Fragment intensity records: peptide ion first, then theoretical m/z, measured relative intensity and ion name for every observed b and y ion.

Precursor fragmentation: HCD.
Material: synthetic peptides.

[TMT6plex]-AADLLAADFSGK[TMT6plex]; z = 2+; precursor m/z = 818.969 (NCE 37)
301.207:240 (b1)
372.244:140 (b2)
376.276:120 (y1)
433.297:180 (y2)
487.271:1000 (b3)
520.329:180 (y3)
600.355:450 (b4)
667.398:440 (y4)
713.440:370 (b5)
782.425:170 (y5)
784.477:250 (b6)
853.462:210 (y6)
855.514:100 (b7)
924.499:280 (y7)
970.541:260 (b8)
1037.583:140 (y8)
1117.609:50 (b9)
1150.667:160 (y9)
1204.641:30 (b10)
1261.663:10 (b11)
1265.694:50 (y10)
1336.731:60 (y11)

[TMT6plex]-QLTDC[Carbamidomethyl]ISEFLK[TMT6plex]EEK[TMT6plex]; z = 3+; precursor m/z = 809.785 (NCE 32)
120.081:70 (imm(F))
358.229:630 (b1)
376.276:440 (y1)
471.313:370 (b2)
496.313:220 (y4^2)
505.318:310 (y2)
552.855:210 (y5^2)
572.361:160 (b3)
626.389:590 (y6^2)
634.361:390 (y3)
687.387:750 (b4)
690.911:130 (y7^2)
734.427:300 (y8^2)
790.969:100 (y9^2)
847.418:220 (b5)
870.984:1000 (y10^2)
897.497:350 (b11^2)
928.497:240 (y11^2)
960.502:160 (b6)
962.018:340 (b12^2)
979.021:470 (y12^2)
991.619:220 (y4)
1026.540:330 (b13^2)
1035.563:770 (y13^2)
1047.534:80 (b7)
1104.703:110 (y5)
1176.577:200 (b8)
1251.771:70 (y6)
1323.645:90 (b9)
1380.814:20 (y7)
1436.729:70 (b10)
1467.846:80 (y8)

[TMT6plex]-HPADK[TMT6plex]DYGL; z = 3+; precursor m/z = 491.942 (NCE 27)
132.102:135 (y1)
184.118:38 (b1^2)
189.123:250 (y2)
232.645:38 (b2^2)
268.163:212 (b3^2)
325.677:154 (b4^2)
352.187:115 (y3)
367.229:1000 (b1)
504.306:250 (b5^2)
554.298:731 (y8^2)
561.819:865 (b6^2)
643.351:365 (b7^2)
650.346:38 (b4)
671.861:442 (b8^2)
824.472:38 (y5)
939.498:154 (y6)
1010.536:19 (y7)

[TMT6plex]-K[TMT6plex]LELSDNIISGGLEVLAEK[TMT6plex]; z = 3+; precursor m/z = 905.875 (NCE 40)
294.218:20 (b1^2)
350.760:20 (b2^2)
376.276:210 (y1)
415.281:170 (b3^2)
471.823:70 (b4^2)
505.318:160 (y2)
515.339:60 (b5^2)
572.853:790 (b6^2)
576.355:270 (y3)
587.428:70 (b1)
629.874:1000 (b7^2)
686.416:240 (b8^2)
689.440:210 (y4)
700.512:30 (b2)
742.958:70 (b9^2)
786.474:20 (b10^2)
788.508:100 (y5)
814.985:10 (b11^2)
829.555:70 (b3)
843.496:50 (b12^2)
917.551:60 (y6)
942.639:30 (b4)
1029.671:20 (b5)
1030.635:20 (y7)
1087.656:20 (y8)
1144.698:120 (b6)
1231.710:70 (y10)
1258.741:130 (b7)
1344.794:30 (y11)
1371.825:30 (b8)

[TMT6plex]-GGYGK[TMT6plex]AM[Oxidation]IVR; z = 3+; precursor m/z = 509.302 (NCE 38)
175.119:1000 (y1)
274.187:60 (y2)
287.192:50 (b1)
344.213:40 (b2)
387.271:70 (y3)
461.282:410 (b5^2)
496.800:650 (b6^2)
507.276:60 (b3)
510.315:20 (y7^2)
564.298:30 (b4)
570.318:400 (b7^2)
605.344:20 (y5)
626.860:220 (b8^2)
676.394:110 (b9^2)

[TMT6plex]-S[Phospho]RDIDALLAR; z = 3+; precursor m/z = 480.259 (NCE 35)
175.119:750 (y1)
236.666:60 (y4^2)
246.156:160 (y2)
277.138:60 (b2^2)
334.652:110 (b3^2)
359.240:350 (y3)
397.169:30 (b1)
448.707:160 (b5^2)
472.324:320 (y4)
484.226:180 (b6^2)
521.804:60 (y9^2)
540.768:140 (b7^2)
543.361:1000 (y5)
658.388:380 (y6)
771.472:200 (y7)
886.499:90 (y8)

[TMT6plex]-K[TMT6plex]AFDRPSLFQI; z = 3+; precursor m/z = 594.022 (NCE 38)
132.102:404 (y1)
260.160:170 (y2)
294.218:298 (b1^2)
329.736:149 (b2^2)
403.270:128 (b3^2)
407.229:43 (y3)
460.784:1000 (b4^2)
538.834:298 (b5^2)
587.361:43 (b6^2)
587.428:21 (b1)
630.877:213 (b7^2)
687.419:511 (b8^2)
704.398:43 (y6)
760.953:957 (b9^2)
824.982:383 (b10^2)
860.499:192 (y7)
920.561:85 (b4)
975.526:21 (y8)
1122.594:43 (y9)
1193.631:106 (y10)

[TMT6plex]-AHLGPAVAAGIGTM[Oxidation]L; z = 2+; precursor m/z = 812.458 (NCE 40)
279.137:220 (y2)
301.207:170 (b1)
380.185:30 (y3)
437.206:10 (y4)
438.266:1000 (b2)
473.787:400 (b8^2)
509.306:150 (b9^2)
537.817:190 (b10^2)
551.350:350 (b3)
608.372:330 (b4)
622.869:10 (b12^2)
705.424:20 (b5)
776.462:200 (b6)
875.530:150 (b7)
946.567:110 (b8)
1017.604:60 (b9)
1074.626:100 (b10)
1187.710:10 (b11)
1244.731:10 (b12)

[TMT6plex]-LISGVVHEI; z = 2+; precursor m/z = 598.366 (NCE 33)
132.102:20 (y1)
261.145:20 (y2)
343.254:50 (b1)
398.203:370 (y3)
456.338:40 (b2)
468.297:690 (b7^2)
497.272:40 (y4)
532.819:730 (b8^2)
543.370:30 (b3)
600.392:130 (b4)
699.460:540 (b5)
798.529:1000 (b6)
853.478:20 (y8)
935.588:40 (b7)

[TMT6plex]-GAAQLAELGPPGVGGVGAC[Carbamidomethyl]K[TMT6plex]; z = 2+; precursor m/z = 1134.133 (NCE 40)
287.192:120 (b1)
358.229:290 (b2)
376.276:200 (y1)
429.266:430 (b3)
536.306:330 (y2)
557.324:1000 (b4)
565.813:30 (y10^2)
607.344:120 (y3)
614.339:70 (y11^2)
664.365:460 (y4)
670.409:600 (b5)
741.446:590 (b6)
763.433:100 (y5)
820.455:160 (y6)
870.488:890 (b7)
877.476:480 (y7)
976.545:100 (y8)
983.572:280 (b8)
1033.566:140 (y9)
1040.594:320 (b9)
1130.619:350 (y10)
1137.646:20 (b10)
1227.672:340 (y11)
1284.693:250 (y12)
1291.721:20 (b12)
1390.789:20 (b13)
1397.777:80 (y13)
1504.832:10 (b15)
1526.820:20 (y14)
1597.857:40 (y15)

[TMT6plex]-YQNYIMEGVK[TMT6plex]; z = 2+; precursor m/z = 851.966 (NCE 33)
376.276:1000 (y1)
393.234:299 (b1)
475.344:92 (y2)
521.292:241 (b2)
532.366:368 (y3)
635.335:230 (b3)
661.408:184 (y4)
792.449:345 (y5)
798.398:391 (b4)
905.533:161 (y6)
911.482:345 (b5)
1042.523:149 (b6)
1068.596:103 (y7)
1171.566:172 (b7)
1182.639:115 (y8)
1228.587:80 (b8)
1310.698:115 (y9)
1327.655:103 (b9)